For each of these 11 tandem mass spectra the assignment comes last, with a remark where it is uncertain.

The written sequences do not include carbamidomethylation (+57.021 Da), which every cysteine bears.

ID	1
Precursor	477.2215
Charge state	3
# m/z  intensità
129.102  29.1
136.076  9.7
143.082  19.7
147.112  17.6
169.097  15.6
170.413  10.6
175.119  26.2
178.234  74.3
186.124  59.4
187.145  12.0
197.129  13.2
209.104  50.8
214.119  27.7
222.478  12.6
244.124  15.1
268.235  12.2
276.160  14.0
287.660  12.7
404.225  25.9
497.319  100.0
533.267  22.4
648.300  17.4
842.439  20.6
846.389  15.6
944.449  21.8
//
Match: NVAHVM(+15.99)NDETQR
Confidence in the match: 90%
Not ruled out: n/a
Precursor neutral mass: 1428.643 Da
Fragment assignments: y1 (175.119); a2 (186.124); b2 (214.119); y3 (404.225); y4 (533.267); y5 (648.300); y8-CH4SO (944.449)

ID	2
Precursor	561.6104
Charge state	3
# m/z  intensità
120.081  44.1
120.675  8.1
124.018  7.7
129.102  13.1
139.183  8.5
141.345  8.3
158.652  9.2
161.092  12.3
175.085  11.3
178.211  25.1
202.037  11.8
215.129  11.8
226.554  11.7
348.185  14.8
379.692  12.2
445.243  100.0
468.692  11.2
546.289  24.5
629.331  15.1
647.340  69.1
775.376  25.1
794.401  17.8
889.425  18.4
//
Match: LRQETM(+15.99)NFTTPSNK
Confidence in the match: 90%
Not ruled out: n/a
Precursor neutral mass: 1681.809 Da
Fragment assignments: Imm-F (120.081); y1-H2O (129.102); y3 (348.185); y4 (445.243); y5 (546.289); y6-H2O (629.331); y6 (647.340); b6 (775.376); y7 (794.401); b7 (889.425)

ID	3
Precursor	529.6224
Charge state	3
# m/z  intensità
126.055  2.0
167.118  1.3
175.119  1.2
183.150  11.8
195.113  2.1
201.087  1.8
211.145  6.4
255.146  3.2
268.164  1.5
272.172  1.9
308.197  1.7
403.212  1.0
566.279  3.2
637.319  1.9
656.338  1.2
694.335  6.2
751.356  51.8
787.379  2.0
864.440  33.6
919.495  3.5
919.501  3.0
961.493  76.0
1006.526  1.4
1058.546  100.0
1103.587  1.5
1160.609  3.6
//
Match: AEILGPSPELNYKR
Confidence in the match: 90%
Not ruled out: n/a
Precursor neutral mass: 1585.845 Da
Fragment assignments: y1 (175.119); b2 (201.087); y6-NH3(2+) (403.212); y7 (919.501); y8 (1006.526); y9 (1103.587); y10 (1160.609)

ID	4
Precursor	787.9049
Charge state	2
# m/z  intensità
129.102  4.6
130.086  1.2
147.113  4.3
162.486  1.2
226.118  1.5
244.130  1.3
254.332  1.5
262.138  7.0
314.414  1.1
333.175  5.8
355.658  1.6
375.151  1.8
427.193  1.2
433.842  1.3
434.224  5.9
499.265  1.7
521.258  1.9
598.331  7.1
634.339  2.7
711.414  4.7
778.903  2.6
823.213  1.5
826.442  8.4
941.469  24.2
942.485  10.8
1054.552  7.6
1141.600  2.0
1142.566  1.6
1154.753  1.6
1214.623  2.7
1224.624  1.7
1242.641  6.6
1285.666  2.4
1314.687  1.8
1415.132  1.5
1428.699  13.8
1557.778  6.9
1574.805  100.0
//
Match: RNEVVLDDLSTADK
Confidence in the match: 99%
Not ruled out: n/a
Precursor neutral mass: 1573.795 Da
Fragment assignments: y1-H2O (129.102); y1-NH3 (130.086); y1 (147.113); y2-H2O (244.130); y2 (262.138); y3 (333.175); internal-STAD (375.151); y4 (434.224); b4 (499.265); y5 (521.258); b5 (598.331); y6 (634.339); b6 (711.414); parent-H2O(2+) (778.903); b7 (826.442); b8 (941.469); b9 (1054.552); b10 (1141.600); b11-H2O (1224.624); b11 (1242.641); b13 (1428.699); parent (1574.805)

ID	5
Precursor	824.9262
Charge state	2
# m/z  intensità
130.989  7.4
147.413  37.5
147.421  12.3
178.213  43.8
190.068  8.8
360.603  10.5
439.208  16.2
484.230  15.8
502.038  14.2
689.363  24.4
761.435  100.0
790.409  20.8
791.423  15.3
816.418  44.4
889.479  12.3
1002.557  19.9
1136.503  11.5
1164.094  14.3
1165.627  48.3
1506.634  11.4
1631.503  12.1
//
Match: QFAHYLVTGQQSAAK
Confidence in the match: 90%
Not ruled out: n/a
Precursor neutral mass: 1647.838 Da
Fragment assignments: b4 (484.230); y7 (689.363); y8 (790.409); parent-NH3(2+) (816.418); y9 (889.479); y10 (1002.557); y11 (1165.627)

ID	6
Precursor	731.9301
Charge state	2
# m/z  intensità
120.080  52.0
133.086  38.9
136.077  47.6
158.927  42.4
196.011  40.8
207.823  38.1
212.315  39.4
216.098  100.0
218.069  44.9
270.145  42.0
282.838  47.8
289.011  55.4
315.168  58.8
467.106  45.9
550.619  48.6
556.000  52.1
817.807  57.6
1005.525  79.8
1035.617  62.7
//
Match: TNVLFALITETIK
Confidence in the match: 90%
Not ruled out: n/a
Precursor neutral mass: 1461.846 Da
Fragment assignments: Imm-F (120.080); b2 (216.098); b3 (315.168); y9 (1035.617)

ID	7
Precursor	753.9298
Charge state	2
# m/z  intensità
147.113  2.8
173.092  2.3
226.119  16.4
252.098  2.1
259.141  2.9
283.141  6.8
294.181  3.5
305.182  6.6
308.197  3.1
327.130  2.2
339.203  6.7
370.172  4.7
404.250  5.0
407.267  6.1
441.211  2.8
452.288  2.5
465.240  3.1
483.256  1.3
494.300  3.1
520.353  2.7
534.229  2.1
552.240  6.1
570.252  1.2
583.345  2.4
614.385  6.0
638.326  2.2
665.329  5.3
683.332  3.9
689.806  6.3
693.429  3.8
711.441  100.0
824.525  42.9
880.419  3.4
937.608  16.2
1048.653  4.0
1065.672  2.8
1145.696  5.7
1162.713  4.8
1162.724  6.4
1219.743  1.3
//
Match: EASGPQILPPIVSAK
Confidence in the match: 99%
Not ruled out: n/a
Precursor neutral mass: 1505.845 Da
Fragment assignments: y1 (147.113); a2 (173.092); internal-PQ (226.119); internal-GPQ (283.141); y3 (305.182); internal-LPP (308.197); b4-H2O (327.130); internal-PQI (339.203); internal-SGPQ (370.172); y4 (404.250); internal-PPIV (407.267); internal-PQIL (452.288); internal-PPIVS (494.300); b6-H2O (552.240); b6 (570.252); y6 (614.385); b7-H2O (665.329); b7 (683.332); y7-H2O (693.429); y7 (711.441); y8 (824.525); y9 (937.608); y10 (1065.672); y11-NH3 (1145.696); y11 (1162.724); y12 (1219.743)

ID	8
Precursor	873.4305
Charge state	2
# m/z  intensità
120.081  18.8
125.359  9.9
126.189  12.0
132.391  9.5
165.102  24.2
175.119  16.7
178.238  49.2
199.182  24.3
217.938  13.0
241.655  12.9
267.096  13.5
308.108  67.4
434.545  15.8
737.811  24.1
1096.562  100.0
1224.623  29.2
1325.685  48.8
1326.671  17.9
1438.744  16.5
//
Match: FCLTQGGTLTSLYER
Confidence in the match: 90%
Not ruled out: n/a
Precursor neutral mass: 1744.846 Da
Fragment assignments: Imm-F (120.081); y1 (175.119); b2 (308.108); y10 (1096.562); y11 (1224.623); y12 (1325.685); y13 (1438.744)

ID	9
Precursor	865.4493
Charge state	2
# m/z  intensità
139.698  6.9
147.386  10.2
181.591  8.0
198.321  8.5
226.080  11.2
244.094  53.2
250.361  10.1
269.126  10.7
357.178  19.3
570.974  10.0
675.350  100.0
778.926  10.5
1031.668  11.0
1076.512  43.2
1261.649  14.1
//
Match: ENLLAISWQPGNYPK
Confidence in the match: 90%
Not ruled out: n/a
Precursor neutral mass: 1728.884 Da
Fragment assignments: b2-H2O (226.080); b2 (244.094); internal-PGN (269.126); b3 (357.178); y6 (675.350); y9 (1076.512)

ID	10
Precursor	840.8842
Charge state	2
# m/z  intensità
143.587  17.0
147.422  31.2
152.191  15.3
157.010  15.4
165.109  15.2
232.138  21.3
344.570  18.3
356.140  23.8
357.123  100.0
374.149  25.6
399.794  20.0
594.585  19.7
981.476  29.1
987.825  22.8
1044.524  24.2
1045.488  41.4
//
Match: QMNYVYSM(+15.99)DSTVVK
Confidence in the match: 60%
Not ruled out: something else (40%)
Precursor neutral mass: 1679.754 Da
Fragment assignments: b3-H2O (356.140); b3-NH3 (357.123); b3 (374.149); y9 (1045.488)

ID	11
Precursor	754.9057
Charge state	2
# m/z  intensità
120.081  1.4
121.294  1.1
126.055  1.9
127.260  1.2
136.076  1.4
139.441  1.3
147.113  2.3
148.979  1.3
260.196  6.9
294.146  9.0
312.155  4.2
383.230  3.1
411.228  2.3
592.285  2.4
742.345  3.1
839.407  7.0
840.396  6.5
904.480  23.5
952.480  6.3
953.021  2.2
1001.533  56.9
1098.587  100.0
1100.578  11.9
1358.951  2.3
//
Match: (-17.03)-QTVVPPPMSSLEIK
Confidence in the match: 90%
Not ruled out: n/a
Precursor neutral mass: 1507.797 Da
Fragment assignments: y1 (147.113); y2 (260.196); b3-H2O (294.146); b3 (312.155); a4 (383.230); b4 (411.228); y8 (904.480); y9 (1001.533); y10 (1098.587)

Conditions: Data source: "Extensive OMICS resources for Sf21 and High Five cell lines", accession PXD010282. Species in the dataset: Spodoptera frugiperda and Trichoplusia ni. Digested with trypsin. The software merged each recognised isotope cluster into one peak at charge 1.